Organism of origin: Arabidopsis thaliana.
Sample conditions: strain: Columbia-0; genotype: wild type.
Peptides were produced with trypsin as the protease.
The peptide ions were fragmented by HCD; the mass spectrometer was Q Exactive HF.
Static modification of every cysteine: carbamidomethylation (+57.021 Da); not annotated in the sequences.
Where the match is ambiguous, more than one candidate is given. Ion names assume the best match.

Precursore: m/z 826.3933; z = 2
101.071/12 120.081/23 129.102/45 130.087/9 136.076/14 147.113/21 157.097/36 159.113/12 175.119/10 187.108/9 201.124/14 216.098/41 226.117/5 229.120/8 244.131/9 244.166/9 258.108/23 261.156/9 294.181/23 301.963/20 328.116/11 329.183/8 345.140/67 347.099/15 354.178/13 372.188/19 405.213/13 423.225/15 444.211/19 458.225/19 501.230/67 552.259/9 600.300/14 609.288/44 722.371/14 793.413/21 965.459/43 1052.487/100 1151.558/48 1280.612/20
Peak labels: 101.071 (Imm-Q); 120.081 (Imm-F); 129.102 (a1); 130.087 (y1-NH3); 147.113 (y1); 157.097 (b1); 159.113 (int. VS-CO); 187.108 (int. VS); 201.124 (int. EV-CO); 216.098 (int. SQ); 226.117 (b2-H2O); 229.120 (int. EV); 244.131 (b2); 258.108 (int. QE); 294.181 (y2); 345.140 (int. SQE); 354.178 (b3-H2O); 372.188 (b3); 405.213 (y3-H2O); 423.225 (y3); 444.211 (int. SQEV); 501.230 (b4); 600.300 (b5); 609.288 (y5); 722.371 (y6); 793.413 (y7); 965.459 (y9); 1052.487 (y10); 1151.558 (y11); 1280.612 (y12)
Plausible peptides:
1. (carb)-ISQEVSGDALGEEFK: 45%
2. (carb)-LSQEVSGDALGEEFK: 45%
Precursor neutral mass: 1650.772 Da